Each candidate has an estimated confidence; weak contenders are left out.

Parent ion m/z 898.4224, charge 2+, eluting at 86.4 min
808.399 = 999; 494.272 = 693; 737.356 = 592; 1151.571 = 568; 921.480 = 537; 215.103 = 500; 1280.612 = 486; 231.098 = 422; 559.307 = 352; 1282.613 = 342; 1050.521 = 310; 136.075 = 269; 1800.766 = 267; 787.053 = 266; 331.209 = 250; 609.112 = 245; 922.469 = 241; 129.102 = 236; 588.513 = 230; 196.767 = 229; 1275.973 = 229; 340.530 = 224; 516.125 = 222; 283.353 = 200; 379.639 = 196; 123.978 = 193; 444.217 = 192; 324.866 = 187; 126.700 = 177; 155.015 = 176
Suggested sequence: VDATEETELAQDYGVR 0.99
PTMs: none; Intensity explained: 56%; Bond coverage: 9 of 15; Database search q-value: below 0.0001; Precursor neutral mass: 1794.830 Da; Residues whose order the peaks leave open: V1-D2, A3-E5, Q11-D12, G14-R16
Peak labels: 136.075: imm(Y), 215.103: b2, 231.098: TE internal, 331.209: y3, 494.272: y4, 737.356: y6, 808.399: y7, 921.480: y8, 1050.521: y9, 1151.571: y10, 1280.612: y11

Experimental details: Species sampled: Dicentrarchus labrax. Conditions of this sample: material: liver; time: 85 days of feeding. enzyme=trypsin. Mass spectrometer used: Q Exactive.